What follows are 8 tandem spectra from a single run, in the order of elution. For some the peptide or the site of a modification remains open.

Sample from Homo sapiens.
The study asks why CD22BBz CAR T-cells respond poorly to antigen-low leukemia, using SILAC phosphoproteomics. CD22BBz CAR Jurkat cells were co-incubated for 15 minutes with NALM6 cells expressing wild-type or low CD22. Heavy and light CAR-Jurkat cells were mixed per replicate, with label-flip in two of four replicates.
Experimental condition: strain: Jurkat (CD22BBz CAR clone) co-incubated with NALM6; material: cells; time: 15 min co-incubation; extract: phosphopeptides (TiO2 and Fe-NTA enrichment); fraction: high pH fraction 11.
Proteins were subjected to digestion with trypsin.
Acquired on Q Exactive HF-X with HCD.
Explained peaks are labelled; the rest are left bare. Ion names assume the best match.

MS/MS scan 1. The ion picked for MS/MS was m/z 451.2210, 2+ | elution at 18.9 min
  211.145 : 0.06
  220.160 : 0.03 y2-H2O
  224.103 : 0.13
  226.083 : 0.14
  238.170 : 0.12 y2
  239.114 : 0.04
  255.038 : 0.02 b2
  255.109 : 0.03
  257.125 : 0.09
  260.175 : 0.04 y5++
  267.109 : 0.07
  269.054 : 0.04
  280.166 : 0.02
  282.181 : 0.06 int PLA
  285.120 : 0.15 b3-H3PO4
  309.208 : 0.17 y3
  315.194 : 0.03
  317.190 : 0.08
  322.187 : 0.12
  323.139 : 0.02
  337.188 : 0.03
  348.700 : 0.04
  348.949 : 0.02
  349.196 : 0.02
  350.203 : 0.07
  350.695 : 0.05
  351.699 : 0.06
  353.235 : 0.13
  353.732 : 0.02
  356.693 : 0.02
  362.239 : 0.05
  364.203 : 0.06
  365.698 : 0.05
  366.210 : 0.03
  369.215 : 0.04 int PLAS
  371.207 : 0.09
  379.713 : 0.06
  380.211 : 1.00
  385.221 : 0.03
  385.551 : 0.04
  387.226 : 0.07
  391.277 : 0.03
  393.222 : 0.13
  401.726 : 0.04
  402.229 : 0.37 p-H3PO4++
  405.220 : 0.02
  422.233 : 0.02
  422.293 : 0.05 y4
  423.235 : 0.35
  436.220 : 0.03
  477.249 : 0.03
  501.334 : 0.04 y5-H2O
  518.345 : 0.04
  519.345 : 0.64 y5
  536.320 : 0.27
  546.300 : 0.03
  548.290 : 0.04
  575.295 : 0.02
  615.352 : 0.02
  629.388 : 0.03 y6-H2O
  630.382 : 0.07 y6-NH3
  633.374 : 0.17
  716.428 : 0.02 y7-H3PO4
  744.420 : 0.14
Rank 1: SS(+79.97)QPLASK(+4.03)
Confidence in the match: toss-up
Lower-ranked matches: S(+79.97)SQPLASK(+4.03) (toss-up)

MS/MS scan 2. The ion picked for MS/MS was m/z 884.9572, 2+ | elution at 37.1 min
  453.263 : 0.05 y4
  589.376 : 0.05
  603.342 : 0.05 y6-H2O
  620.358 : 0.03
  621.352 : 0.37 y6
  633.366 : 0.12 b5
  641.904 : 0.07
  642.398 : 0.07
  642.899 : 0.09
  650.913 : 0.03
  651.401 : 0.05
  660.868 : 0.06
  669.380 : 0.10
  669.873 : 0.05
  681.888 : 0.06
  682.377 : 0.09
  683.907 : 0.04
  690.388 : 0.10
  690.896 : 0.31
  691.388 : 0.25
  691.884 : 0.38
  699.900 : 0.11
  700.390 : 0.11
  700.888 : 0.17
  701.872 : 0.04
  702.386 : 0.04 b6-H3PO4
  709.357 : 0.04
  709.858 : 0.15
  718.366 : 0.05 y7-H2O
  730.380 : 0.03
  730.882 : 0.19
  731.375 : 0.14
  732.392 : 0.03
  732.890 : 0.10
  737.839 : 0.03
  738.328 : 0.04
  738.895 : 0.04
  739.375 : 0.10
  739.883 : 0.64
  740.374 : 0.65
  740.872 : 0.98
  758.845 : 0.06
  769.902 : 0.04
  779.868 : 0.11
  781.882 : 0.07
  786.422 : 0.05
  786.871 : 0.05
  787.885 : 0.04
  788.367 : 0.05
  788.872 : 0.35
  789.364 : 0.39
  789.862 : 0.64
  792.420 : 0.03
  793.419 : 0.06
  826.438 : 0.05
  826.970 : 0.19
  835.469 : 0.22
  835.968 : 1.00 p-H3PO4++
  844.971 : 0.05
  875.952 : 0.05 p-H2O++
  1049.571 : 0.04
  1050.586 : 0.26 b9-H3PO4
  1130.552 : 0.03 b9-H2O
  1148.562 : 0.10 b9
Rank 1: LER(+6.02)LDS(+79.97)K(+4.03)TDPASNTK(+4.03)
Confidence in the match: toss-up
Lower-ranked matches: LER(+6.02)LDSK(+4.03)T(+79.97)DPASNTK(+4.03) (long shot)

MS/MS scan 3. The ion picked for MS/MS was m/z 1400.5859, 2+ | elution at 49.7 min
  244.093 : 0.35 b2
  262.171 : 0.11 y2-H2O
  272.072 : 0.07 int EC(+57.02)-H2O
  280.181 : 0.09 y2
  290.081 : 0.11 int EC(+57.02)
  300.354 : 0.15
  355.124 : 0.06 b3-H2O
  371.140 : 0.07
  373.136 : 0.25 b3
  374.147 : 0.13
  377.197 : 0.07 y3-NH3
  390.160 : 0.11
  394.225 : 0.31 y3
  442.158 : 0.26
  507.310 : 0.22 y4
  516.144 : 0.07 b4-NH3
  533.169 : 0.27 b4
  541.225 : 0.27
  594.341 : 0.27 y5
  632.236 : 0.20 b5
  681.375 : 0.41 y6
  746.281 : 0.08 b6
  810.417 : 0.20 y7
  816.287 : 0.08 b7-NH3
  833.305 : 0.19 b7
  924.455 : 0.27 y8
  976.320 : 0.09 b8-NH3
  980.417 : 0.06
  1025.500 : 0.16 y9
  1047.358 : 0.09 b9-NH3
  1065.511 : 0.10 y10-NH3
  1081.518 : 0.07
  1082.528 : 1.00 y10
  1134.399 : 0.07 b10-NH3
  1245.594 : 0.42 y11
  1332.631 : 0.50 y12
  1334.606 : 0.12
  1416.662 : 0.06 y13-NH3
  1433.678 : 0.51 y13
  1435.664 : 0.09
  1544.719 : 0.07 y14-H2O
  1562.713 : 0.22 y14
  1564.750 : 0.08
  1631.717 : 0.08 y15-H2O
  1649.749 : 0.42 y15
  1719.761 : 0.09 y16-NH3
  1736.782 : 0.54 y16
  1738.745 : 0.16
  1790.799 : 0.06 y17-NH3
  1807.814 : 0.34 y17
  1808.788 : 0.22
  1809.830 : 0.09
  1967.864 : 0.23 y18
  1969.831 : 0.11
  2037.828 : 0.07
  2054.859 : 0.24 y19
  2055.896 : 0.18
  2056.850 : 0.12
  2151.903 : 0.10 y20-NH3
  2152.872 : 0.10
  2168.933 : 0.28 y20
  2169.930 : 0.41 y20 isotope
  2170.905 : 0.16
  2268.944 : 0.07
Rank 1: DQEC(+57.02)VNSC(+57.02)ASSETSYGTNESSLNEK(+4.03)
Confidence in the match: near certain
Calculated mass: 2799.1385 Da; Cleavages seen: 22 of 24; Stretches of unproven order: D1-Q2, E24-K25

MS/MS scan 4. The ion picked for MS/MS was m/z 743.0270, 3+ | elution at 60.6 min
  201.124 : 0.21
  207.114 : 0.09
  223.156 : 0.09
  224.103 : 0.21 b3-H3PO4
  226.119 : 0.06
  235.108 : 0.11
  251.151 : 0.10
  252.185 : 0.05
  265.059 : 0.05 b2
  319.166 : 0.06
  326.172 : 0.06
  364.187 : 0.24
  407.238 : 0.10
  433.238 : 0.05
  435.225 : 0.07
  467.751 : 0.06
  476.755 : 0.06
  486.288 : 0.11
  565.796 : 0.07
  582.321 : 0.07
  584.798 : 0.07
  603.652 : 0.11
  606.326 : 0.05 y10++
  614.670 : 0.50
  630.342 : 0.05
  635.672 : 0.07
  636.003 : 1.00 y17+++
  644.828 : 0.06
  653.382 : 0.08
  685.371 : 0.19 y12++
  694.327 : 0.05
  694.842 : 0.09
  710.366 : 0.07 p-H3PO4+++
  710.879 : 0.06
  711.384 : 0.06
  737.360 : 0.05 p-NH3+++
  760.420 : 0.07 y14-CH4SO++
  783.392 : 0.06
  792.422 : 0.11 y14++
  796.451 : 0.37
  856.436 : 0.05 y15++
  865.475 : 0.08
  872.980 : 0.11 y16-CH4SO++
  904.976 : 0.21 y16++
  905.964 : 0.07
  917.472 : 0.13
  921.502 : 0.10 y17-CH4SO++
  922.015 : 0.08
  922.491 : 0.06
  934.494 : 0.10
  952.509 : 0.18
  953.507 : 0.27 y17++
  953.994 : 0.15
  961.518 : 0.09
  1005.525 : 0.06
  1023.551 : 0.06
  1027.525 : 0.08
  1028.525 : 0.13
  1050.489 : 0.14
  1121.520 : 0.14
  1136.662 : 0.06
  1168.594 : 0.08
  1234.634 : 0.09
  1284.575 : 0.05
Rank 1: S(+79.97)PGPPQVDGTPTM(+15.99)SLER(+6.02)PPR(+6.02)
Confidence in the match: very likely
Calculated mass: 2226.0543 Da; Cleavages seen: 7 of 19; Stretches of unproven order: S1-P2, V7-D8, G9-T10, P11-R20

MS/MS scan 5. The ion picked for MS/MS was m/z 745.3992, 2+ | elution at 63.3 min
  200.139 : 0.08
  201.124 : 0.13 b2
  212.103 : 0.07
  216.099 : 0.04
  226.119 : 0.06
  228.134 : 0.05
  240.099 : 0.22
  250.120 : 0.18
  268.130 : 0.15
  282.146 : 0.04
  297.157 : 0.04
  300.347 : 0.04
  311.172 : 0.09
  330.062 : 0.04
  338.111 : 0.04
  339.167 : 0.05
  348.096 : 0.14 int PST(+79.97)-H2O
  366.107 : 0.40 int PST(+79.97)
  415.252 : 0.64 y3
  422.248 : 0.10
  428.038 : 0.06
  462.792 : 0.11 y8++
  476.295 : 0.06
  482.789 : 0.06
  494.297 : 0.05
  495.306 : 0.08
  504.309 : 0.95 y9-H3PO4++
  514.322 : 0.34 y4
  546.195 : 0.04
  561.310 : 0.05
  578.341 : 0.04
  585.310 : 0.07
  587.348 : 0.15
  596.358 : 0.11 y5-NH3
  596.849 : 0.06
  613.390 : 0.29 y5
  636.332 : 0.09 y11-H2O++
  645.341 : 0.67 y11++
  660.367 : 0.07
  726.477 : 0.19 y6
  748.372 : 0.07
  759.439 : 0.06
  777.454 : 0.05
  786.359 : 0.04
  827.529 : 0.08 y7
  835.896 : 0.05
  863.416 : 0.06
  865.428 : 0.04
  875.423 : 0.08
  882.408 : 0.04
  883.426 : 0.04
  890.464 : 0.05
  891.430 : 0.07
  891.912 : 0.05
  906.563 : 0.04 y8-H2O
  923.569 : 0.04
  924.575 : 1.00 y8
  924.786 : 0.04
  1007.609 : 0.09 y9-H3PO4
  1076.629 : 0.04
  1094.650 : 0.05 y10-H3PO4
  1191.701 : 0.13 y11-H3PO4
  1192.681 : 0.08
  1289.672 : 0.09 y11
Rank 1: TVPST(+79.97)PTLVVPHR(+6.02)
Confidence in the match: near certain
Calculated mass: 1488.7797 Da; Cleavages seen: 7 of 12; Stretches of unproven order: T1-V2, P3-T5, P11-R13

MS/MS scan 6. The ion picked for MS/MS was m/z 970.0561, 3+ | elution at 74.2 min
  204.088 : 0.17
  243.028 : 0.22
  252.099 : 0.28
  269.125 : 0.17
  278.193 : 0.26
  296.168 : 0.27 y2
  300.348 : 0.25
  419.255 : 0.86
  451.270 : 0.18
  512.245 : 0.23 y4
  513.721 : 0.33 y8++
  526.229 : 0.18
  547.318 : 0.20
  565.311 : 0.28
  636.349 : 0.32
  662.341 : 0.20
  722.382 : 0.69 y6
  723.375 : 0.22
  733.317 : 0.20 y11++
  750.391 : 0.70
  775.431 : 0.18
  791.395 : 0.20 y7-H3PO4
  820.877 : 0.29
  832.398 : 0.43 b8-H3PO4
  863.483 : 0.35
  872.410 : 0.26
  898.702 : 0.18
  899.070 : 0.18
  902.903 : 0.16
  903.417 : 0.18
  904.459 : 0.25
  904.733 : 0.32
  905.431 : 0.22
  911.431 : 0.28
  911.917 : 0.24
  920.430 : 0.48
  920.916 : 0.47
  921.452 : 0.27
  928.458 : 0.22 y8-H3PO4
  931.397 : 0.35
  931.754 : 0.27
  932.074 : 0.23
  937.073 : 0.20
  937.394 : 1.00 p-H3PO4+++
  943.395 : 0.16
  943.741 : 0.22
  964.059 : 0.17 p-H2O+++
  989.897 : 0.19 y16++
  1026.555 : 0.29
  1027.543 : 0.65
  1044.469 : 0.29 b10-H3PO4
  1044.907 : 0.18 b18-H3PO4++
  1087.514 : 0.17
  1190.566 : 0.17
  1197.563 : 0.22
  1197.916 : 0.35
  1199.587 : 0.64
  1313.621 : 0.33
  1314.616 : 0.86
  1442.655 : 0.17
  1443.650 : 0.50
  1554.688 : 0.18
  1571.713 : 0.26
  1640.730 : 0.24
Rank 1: K(+4.03)GLNGC(+57.02)ES(+79.97)PDADDYFEHS(+79.97)PLSEDR(+6.02)
Confidence in the match: very likely
Calculated mass: 2907.1341 Da; Cleavages seen: 6 of 23; Stretches of unproven order: K1-S8, P9-D13, Y14-E16, H17-S18, P19-L20, S21-E22, D23-R24

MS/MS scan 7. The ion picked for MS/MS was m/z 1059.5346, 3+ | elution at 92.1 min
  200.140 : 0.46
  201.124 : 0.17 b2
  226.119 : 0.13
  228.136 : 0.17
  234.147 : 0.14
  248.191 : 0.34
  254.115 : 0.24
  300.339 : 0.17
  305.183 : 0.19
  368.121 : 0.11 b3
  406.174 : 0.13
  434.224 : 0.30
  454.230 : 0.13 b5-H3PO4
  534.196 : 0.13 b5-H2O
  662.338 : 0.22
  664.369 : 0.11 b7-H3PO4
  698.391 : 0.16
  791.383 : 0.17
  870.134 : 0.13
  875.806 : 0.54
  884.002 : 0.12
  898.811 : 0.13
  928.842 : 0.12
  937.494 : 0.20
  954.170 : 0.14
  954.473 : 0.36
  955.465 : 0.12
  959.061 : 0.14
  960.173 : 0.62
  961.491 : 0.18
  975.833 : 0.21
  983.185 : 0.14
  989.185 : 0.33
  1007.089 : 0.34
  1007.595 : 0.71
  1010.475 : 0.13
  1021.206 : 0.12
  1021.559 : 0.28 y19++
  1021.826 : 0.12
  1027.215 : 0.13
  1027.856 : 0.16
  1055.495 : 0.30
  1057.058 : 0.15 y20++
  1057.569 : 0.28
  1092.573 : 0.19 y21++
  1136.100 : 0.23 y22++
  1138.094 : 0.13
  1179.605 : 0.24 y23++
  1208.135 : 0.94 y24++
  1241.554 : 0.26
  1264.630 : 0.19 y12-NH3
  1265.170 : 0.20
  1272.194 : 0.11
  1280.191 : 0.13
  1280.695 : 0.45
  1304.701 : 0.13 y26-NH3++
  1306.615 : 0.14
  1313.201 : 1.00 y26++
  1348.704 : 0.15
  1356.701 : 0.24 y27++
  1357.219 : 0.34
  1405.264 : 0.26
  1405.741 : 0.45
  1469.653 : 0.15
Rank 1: SLS(+79.97)PSPLGSSAASTALER(+6.02)PSFLSQTGHGVSR(+6.02)
Confidence in the match: likely
Lower-ranked matches: S(+79.97)LSPSPLGSSAASTALER(+6.02)PSFLSQTGHGVSR(+6.02) (long shot)

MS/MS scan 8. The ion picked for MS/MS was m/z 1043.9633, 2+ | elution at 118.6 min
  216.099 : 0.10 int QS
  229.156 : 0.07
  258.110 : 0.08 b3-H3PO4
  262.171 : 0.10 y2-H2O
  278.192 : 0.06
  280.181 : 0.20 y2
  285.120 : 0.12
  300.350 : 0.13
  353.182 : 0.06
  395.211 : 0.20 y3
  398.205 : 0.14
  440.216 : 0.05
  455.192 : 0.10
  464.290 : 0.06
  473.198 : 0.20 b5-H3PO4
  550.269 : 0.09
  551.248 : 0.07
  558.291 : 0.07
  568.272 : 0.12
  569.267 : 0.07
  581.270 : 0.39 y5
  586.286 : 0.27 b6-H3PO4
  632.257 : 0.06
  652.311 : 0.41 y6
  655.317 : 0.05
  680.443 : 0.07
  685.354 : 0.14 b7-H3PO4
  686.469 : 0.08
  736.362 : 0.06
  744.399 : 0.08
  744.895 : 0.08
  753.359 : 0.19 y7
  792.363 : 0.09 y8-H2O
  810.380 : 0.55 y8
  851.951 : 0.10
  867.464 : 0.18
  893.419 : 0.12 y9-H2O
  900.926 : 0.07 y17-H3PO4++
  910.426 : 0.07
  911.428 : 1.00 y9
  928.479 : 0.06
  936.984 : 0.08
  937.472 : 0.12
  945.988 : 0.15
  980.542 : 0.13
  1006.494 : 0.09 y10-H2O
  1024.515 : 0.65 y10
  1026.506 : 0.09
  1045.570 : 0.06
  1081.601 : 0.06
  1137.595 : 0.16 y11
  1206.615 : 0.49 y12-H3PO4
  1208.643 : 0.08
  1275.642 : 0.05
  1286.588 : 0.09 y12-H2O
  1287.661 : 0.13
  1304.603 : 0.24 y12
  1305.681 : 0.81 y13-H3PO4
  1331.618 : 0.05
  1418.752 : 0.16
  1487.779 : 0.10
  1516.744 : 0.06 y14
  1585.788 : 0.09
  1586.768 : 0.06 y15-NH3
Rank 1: STS(+79.97)QSIVS(+79.97)LLTGTAGEDEK(+4.03)
Confidence in the match: toss-up
Lower-ranked matches: STSQS(+79.97)IVS(+79.97)LLTGTAGEDEK(+4.03) (long shot); ST(+79.97)SQSIVS(+79.97)LLTGTAGEDEK(+4.03) (long shot); S(+79.97)TSQSIVS(+79.97)LLTGTAGEDEK(+4.03) (long shot)